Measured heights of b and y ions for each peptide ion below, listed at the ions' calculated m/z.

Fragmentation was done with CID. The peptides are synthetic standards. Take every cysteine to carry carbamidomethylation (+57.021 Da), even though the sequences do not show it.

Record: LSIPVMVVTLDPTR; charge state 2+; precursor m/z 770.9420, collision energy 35
276.167 1 y2
314.207 1 b3
373.219 22 y3
401.227 1 y7^2+
411.260 1 b4
488.246 36 y4
510.329 4 b5
516.281 1 y9^2+
601.330 15 y5
614.342 100 y11^2+
641.369 4 b6
670.884 25 y12^2+
702.378 32 y6
714.400 2 y13^2+
740.438 6 b7
801.446 31 y7
839.506 3 b8
900.515 14 y8
940.554 7 b9
1031.555 13 y9
1053.638 5 b10
1130.624 3 y10
1168.665 9 b11
1227.677 75 y11
1265.717 1 b12
1340.761 1 y12
1366.765 1 b13

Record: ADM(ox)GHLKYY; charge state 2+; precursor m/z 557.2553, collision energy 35
182.081 12 y1
187.071 2 b2
321.139 1 b6^2+
334.107 3 b3
345.145 53 y2
362.195 5 y5^2+
385.187 4 b7^2+
390.706 3 y6^2+
391.128 3 b4
464.223 66 y7^2+
466.718 100 b8^2+
473.239 29 y3
521.737 9 y8^2+
528.187 25 b5
586.324 14 y4
641.271 32 b6
723.382 8 y5
769.366 56 b7
780.404 11 y6
927.439 3 y7
932.429 17 b8
1042.466 1 y8

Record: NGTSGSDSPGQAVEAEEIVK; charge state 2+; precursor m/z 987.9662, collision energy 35
359.265 3 y3
360.151 1 b4
417.173 1 b5
488.308 9 y4
504.205 1 b6
558.301 2 y10^2+
617.350 9 y5
619.232 8 b7
635.338 5 y12^2+
678.854 1 y13^2+
688.388 29 y6
706.264 9 b8
736.367 1 y14^2+
779.883 1 y15^2+
803.317 2 b9
808.394 6 y16^2+
817.430 33 y7
851.910 17 y17^2+
860.338 5 b10
902.434 8 y18^2+
916.499 24 y8
930.945 6 y19^2+
1059.434 5 b12
1115.594 6 y10
1158.502 13 b13
1172.616 7 y11
1269.668 100 y12
1287.545 8 b14
1356.701 42 y13
1358.582 5 b15
1471.728 12 y14
1487.625 4 b16
1558.760 5 y15
1615.781 7 y16
1616.667 8 b17
1702.813 5 y17
1729.751 3 b18
1803.861 1 y18
1828.820 2 b19

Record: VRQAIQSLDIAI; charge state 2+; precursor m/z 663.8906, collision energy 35
203.139 3 y2
256.177 1 b2
316.223 3 y3
384.235 1 b3
392.227 1 b7^2+
431.250 2 y4
448.769 1 b8^2+
455.272 3 b4
506.283 30 b9^2+
544.334 1 y5
562.825 60 b10^2+
568.357 12 b5
598.343 100 b11^2+
614.356 1 y11^2+
631.366 5 y6
696.415 13 b6
759.425 7 y7
783.447 3 b7
872.509 1 y8
896.531 15 b8
943.546 1 y9
1011.558 18 b9
1071.604 1 y10
1124.642 19 b10
1195.679 2 b11

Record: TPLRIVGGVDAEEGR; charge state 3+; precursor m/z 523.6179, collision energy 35
175.119 1 y1
181.095 1 y3^2+
199.108 2 b2
232.140 10 y2
234.650 1 b4^2+
245.616 1 y4^2+
281.135 3 y5^2+
291.192 3 b5^2+
312.192 2 b3
338.648 13 y6^2+
340.726 17 b6^2+
361.183 22 y3
369.237 4 b7^2+
388.183 3 y7^2+
397.748 9 b8^2+
416.693 3 y8^2+
445.204 8 y9^2+
447.282 57 b9^2+
468.293 4 b4
490.226 75 y4
494.738 4 y10^2+
504.795 73 b10^2+
540.314 13 b11^2+
551.280 1 y11^2+
561.263 41 y5
581.377 9 b5
604.835 9 b12^2+
629.331 5 y12^2+
669.357 10 b13^2+
676.290 100 y6
680.445 19 b6
685.873 28 y13^2+
734.399 11 y14^2+
737.467 9 b7
775.358 4 y7
794.488 26 b8
832.380 5 y8
889.401 22 y9
893.557 19 b9
988.469 1 y10
1008.584 3 b10
1079.621 1 b11
1101.553 1 y11

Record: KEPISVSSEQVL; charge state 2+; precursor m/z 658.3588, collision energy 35
231.170 8 y2
258.145 11 b2
355.198 5 b3
359.229 4 y3
371.211 2 b7^2+
468.282 39 b4
479.248 3 b9^2+
488.271 4 y4
543.277 30 b10^2+
555.314 13 b5
575.304 22 y5
592.812 100 b11^2+
654.382 1 b6
662.336 1 y6
741.414 14 b7
761.404 4 y7
828.446 6 b8
848.436 80 y8
957.489 12 b9
961.520 2 y9
1058.573 44 y10
1085.547 40 b10
1184.616 4 b11
1187.615 1 y11